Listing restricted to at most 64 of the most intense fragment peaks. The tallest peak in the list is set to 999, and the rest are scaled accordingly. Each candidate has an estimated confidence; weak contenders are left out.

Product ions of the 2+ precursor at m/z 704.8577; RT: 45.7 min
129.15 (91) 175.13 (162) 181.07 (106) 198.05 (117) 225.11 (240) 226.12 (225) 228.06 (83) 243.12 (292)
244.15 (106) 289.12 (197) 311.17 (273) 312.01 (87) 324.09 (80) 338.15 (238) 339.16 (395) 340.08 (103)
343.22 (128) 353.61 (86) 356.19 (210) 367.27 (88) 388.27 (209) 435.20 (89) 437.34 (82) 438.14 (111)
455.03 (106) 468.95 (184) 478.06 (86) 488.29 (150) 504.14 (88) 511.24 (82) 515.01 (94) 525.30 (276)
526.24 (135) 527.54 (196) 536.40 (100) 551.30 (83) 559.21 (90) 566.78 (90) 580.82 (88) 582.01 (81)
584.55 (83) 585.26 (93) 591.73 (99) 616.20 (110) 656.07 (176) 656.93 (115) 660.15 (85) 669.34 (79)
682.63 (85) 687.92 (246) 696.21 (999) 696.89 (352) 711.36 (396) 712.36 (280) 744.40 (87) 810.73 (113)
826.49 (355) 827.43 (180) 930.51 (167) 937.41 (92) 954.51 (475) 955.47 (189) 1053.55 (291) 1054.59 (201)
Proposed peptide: QNIVQDWHVNR (0.99)
Modified residues: none
Molecular formula: C61H93N21O18
Monoisotopic mass: 1407.7007 Da
Precursor mass error: +0.1 ppm
Precursor neutral mass: 1407.701 Da
Order not shown by the fragments: Q1-N2
Annotation:
175.13: y1
225.11: b2-H2O
243.12: b2
289.12: y2
338.15: b3-H2O
339.16: b3-NH3
356.19: b3
388.27: y3
437.34: b4-H2O
438.14: b4-NH3
525.30: y4
696.21: parent-H2O²⁺
711.36: y5
826.49: y6
827.43: y6 M+1
937.41: y7-NH3
954.51: y7
955.47: y7 M+1
1053.55: y8
1054.59: y8 M+1

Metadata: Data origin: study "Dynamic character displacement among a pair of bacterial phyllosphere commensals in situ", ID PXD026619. The study covers Rhizobium sp. Leaf68 and Sphingomonas sp. Leaf257. The proteins were cleaved with trypsin. Fragmentation by HCD; spectra measured on Orbitrap Fusion. MS2 resolution: low (0.5 m/z tolerance).